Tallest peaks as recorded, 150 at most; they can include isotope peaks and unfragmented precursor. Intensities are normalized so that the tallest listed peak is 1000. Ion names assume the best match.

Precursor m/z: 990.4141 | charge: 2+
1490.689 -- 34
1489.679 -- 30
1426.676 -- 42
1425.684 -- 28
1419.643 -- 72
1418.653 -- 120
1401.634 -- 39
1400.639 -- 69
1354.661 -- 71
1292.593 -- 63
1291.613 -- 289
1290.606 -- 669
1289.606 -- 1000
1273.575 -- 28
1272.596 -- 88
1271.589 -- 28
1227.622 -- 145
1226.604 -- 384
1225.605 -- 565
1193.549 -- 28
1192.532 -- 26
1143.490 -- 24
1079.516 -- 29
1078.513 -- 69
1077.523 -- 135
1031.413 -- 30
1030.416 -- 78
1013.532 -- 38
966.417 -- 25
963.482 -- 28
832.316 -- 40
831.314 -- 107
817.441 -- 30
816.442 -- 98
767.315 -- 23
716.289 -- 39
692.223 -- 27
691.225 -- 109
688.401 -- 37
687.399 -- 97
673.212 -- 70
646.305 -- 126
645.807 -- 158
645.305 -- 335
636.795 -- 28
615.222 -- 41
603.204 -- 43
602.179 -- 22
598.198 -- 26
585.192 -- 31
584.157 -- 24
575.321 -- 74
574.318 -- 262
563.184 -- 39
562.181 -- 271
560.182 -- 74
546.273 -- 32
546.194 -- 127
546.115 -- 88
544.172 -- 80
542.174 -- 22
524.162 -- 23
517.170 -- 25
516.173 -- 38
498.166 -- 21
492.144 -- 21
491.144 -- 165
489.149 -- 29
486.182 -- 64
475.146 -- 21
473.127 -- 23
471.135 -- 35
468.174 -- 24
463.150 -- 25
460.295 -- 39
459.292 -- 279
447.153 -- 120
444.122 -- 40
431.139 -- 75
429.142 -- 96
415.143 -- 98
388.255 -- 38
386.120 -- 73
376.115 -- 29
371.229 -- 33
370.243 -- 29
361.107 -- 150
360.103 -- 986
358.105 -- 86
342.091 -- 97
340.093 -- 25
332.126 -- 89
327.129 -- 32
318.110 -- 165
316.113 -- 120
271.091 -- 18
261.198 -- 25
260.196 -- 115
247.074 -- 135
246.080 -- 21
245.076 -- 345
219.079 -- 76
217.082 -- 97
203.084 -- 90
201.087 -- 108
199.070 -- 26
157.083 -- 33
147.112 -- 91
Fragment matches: 147.112 [y1 +K], 260.196 [y2 +I], 388.255 [y3 +Q], 459.292 [y4 +A], 574.318 [y5 +D], 687.399 [y6 +I], 816.442 [y7 +E], 963.482 [y8 +M(ox)], 1077.523 [y9 +N], 1289.606 [y11 +PD], 645.305 [y11^2], 1418.653 [y12 +E], 1489.679 [y13 +A], 245.076 [b2 +DE], 360.103 [b3 +D], 491.144 [b4 +M], 562.181 [b5 +A], 691.225 [b6 +E], 370.243 [y3-H2O], 371.229 [y3-NH3], 1225.605 [y11-CH4SO], 1271.589 [y11-H2O], 636.795 [y11-NH3^2], 1400.639 [y12-H2O], 1425.684 [y13-CH4SO], 342.091 [b3-H2O], 544.172 [b5-H2O], 673.212 [b6-H2O], 217.082 [a2], 463.150 [a4], 201.087 [AE internal], 203.084 [MA internal], 219.079 [DM-CO internal], 247.074 [DM internal], 318.110 [DMA internal], 327.129 [PDN internal], 332.126 [MAE internal], 358.105 [EDM-H2O internal], 376.115 [EDM internal], 447.153 [EDMA internal], 603.204 [PDNM(ox)E internal], 716.289 [PDNM(ox)EI internal], 246.080 [b2 13C], 261.198 [y2 13C], 361.107 [b3 13C], 460.295 [y4 13C], 492.144 [b4 13C], 563.184 [b5 13C], 575.321 [y5 13C], 645.807 [y11^2 13C], 646.305 [y11^2 13C2], 688.401 [y6 13C], 692.223 [b6 13C], 817.441 [y7 13C], 1226.604 [y11-CH4SO 13C], 1290.606 [y11 13C], 1291.613 [y11 13C2], 1401.634 [y12-H2O 13C], 1426.676 [y13-CH4SO 13C], 1490.689 [y13 13C]
Peptide: DEDMAEPDNM(ox)EIDAQIK, firm
Chemical formula: C79H126N20O35S2; Theoretical neutral mass: 1978.8136 Da; Cleavages seen: 14 of 16; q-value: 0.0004; Precursor neutral mass: 1978.814 Da; Order taken from the database: D1-E2, P7-D8

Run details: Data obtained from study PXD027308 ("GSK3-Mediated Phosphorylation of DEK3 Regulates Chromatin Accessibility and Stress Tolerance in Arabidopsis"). Source species: Arabidopsis thaliana. Sample conditions: material: seedling nuclei; time: 10 days old; genotype: DEK3 T313A-GFP (phospho-null); treatment: GFP immunoprecipitation; extract: anti-GFP pull-down of cross-linked nuclear extract. Protein cleavage by trypsin. Spectra were recorded on Q Exactive using HCD fragmentation.